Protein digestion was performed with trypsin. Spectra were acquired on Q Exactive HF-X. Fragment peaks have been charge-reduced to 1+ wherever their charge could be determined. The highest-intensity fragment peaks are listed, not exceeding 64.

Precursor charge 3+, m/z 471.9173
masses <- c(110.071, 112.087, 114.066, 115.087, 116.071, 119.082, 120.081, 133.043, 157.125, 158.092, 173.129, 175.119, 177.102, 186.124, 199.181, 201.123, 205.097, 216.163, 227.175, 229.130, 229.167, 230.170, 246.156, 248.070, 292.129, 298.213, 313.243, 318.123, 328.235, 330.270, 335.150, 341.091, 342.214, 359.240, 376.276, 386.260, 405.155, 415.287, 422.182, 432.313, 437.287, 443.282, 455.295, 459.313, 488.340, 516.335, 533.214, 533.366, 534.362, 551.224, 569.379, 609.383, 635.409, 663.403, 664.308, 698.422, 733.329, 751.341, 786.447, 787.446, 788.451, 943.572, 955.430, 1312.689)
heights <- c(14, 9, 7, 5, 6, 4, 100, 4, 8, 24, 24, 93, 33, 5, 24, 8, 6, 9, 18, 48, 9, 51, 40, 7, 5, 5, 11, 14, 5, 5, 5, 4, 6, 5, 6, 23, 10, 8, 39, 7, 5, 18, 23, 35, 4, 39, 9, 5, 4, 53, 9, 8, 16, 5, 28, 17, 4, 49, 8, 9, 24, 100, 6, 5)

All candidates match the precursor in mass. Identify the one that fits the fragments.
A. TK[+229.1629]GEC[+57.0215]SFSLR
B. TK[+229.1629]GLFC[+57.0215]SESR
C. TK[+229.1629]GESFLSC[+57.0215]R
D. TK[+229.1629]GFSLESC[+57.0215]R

Best fit: D
Matched b and y ions per candidate: 5 for A, 5 for B, 7 for C and 11 for D.

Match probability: 99%
Peak labels: 112.087 imm R-NH3; 120.081 imm F; 133.043 imm C(cam); 158.092 y1-NH3; 173.129 int(SL-CO); 175.119 y1; 177.102 int(GF-CO); 201.123 int(SL); 205.097 int(GF); 230.170 tag ion; 248.070 int(SC[+57.0215]); 292.129 int(GFS); 318.123 y2-NH3; 335.150 y2; 405.155 y3-NH3; 415.287 int(K[+229.1629]G); 422.182 y3; 459.313 b2; 488.340 a3; 516.335 b3; 533.214 y4-H2O; 551.224 y4; 635.409 a4; 663.403 b4; 664.308 y5; 733.329 y6-H2O; 751.341 y6; 955.430 y8; 1312.689 y9